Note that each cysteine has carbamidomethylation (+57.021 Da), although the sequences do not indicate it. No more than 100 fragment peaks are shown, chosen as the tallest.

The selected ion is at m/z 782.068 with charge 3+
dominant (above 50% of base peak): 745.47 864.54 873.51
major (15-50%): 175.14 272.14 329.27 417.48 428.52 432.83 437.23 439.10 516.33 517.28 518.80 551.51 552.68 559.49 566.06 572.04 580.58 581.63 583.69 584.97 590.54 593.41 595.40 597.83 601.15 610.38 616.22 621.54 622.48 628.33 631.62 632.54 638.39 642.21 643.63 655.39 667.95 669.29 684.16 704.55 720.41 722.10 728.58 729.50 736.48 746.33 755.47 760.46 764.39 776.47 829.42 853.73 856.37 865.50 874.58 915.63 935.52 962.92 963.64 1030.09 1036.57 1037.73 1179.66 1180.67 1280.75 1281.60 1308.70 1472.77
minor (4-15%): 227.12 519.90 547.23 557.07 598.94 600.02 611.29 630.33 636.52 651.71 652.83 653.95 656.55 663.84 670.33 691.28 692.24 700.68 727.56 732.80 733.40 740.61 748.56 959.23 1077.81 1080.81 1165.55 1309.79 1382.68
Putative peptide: SPSRPLPEVTDEYKNDVKNR
Estimated probability: 99%
Modifications: none | Theoretical neutral mass: 2343.1819 Da | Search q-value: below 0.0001 | Precursor neutral mass: 2343.182 Da
Fragment ions:
y(1)+ +R: 175.14
y(4)+ +VKN: 516.33
y(6)+ +ND: 745.47
y(7)+ +K: 873.51
y(8)+ +Y: 1036.57
y(8)++: 518.80
y(9)+ +E: 1165.55
y(10)+ +D: 1280.75
y(16)++: 959.23
y(18)++ +SR: 1080.81
b(3)+ +SPS: 272.14
b(6)+ +RPL: 638.39
b(8)+ +PE: 864.54
b(8)++: 432.83
b(9)+ +V: 963.64
b(11)+ +TD: 1179.66
b(11)++: 590.54
b(12)+ +E: 1308.70
b(13)++ +Y: 736.48
a(6)+ or b(16)+++: 610.38
p-H2O+++: 776.47
y(4)+ isotope: 517.28
y(6)+ isotope: 746.33
b(8)+ isotope: 865.50
y(7)+ isotope: 874.58
y(8)+ isotope: 1037.73
b(11)+ isotope: 1180.67
y(10)+ isotope: 1281.60
b(12)+ isotope: 1309.79

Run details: The sample analysed here came from Mus musculus. Digestion protease: trypsin. Fragment tolerance: 0.5 m/z.